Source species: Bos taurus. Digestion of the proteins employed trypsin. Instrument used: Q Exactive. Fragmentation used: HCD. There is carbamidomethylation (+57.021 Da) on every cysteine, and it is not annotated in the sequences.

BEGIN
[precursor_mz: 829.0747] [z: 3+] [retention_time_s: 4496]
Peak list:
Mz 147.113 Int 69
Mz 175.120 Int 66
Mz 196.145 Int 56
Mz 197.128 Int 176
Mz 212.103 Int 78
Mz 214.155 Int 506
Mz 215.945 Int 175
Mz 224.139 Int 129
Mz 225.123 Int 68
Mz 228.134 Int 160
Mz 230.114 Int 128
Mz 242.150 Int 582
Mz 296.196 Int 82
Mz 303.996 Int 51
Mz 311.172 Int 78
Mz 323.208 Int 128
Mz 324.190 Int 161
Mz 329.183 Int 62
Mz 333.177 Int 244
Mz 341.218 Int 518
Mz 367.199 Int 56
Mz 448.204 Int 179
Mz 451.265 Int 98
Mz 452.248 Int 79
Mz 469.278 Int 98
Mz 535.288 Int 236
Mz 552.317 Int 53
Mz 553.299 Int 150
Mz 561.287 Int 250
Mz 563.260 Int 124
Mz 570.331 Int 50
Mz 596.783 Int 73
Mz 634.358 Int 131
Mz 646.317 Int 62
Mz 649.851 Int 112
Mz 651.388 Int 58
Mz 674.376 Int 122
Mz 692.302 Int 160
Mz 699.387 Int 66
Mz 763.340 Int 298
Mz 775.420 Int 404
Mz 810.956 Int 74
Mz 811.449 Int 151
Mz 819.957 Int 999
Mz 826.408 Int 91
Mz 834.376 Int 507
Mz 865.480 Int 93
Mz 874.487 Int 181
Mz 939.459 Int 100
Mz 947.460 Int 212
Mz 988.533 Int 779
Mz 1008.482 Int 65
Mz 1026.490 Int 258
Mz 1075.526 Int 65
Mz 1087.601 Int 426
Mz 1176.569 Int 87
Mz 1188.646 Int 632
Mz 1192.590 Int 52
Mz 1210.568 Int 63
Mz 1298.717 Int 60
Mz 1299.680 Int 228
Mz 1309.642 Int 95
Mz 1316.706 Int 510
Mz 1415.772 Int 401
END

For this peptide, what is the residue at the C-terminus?
R, arginine.

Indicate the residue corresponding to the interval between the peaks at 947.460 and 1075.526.
The two peaks differ by 128.066; this matches glutamine (Q), residue mass 128.059.

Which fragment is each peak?
y1+ (175.12), y4+ (563.26), y5+ (692.30), y6+ (763.34), y7+ (834.38), y8+ (947.46), y9+ (1075.53), y10+ (1176.57), b7+ (939.46), b8+ (1026.49), b10+ (1210.57), b11+ (1309.64), b8-H2O+ (1008.48), b10-H2O++ (596.78), b11-H2O++ (646.32)

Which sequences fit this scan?
VYYREDLSPSVTQLAAECVQ(+0.98)R
Match confidence: 0.98